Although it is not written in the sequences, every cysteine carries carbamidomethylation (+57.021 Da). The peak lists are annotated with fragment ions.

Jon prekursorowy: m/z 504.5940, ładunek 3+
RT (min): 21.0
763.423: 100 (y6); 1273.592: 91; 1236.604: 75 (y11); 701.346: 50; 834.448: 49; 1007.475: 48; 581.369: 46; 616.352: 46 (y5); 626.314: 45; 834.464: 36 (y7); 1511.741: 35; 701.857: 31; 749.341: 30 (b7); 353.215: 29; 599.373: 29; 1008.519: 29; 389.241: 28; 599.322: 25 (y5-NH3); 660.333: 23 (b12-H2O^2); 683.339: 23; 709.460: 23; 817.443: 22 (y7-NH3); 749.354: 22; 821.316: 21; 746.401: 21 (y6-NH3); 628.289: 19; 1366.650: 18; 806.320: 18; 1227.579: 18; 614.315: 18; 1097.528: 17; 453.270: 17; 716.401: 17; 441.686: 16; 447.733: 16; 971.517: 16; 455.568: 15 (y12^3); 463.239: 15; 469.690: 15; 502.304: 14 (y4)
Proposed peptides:
* FKDDATAFNAQKR - 0.90
Formula: C66H102N20O21
Mass error: +4.8 ppm
Matched intensity: 33%
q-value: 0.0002
Protein's organism: Chryseobacterium nematophagum
Neutral mass: 1510.760 Da
Residues the ladder does not order: D3-T6, A10-R13

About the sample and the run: In terms of species, the sample is from Chryseobacterium nematophagum. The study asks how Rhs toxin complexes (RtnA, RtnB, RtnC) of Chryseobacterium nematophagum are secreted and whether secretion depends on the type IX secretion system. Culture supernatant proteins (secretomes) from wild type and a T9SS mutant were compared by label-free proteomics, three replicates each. Sample conditions: material: culture supernatant (secreted proteins); time: overnight culture; extract: TCA precipitation. Proteolytic enzyme: trypsin. The peptides were measured on timsTOF HT.